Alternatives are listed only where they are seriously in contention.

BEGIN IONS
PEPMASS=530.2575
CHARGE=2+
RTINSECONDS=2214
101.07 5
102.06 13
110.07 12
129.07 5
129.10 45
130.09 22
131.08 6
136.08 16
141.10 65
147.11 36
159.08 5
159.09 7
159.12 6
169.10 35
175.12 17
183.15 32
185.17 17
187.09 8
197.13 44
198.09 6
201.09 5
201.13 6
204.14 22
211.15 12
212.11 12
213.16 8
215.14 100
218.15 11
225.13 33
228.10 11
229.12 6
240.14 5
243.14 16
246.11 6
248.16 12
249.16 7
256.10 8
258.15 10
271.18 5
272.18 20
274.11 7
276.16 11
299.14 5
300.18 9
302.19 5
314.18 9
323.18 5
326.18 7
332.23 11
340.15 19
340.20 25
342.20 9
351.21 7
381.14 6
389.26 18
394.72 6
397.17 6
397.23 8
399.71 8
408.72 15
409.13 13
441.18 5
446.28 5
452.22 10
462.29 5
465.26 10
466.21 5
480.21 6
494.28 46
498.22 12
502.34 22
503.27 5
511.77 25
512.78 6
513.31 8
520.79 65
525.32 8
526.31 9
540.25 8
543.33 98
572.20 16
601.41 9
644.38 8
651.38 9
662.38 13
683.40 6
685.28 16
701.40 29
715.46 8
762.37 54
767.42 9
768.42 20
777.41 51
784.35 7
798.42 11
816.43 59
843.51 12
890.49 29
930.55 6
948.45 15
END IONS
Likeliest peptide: C[Carbamidomethyl]Q[Ammonia-loss]HYLVEK (40%)
Measured neutral mass: 1058.500 Da
Explained peaks: imm E (102.06) | imm H (110.07) | y1-H2O (129.10) | y1-NH3 (130.09) | imm Y (136.08) | y1 (147.11) | y2-H2O (258.15) | y2 (276.16) | a3 (381.14) | y6 2+ (394.72) | b3 (409.13) | b4 (572.20) | y5 (651.38) | b5 (685.28) | b6 (784.35)

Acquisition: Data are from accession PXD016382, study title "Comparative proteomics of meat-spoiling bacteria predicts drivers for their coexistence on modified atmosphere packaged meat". Recorded for this sample: material: bacterial cells; medium: meat simulation medium; time: exponential growth phase. Digestion protease: trypsin. Mass spectrometer: Q Exactive HF-X. Fragmentation method: HCD.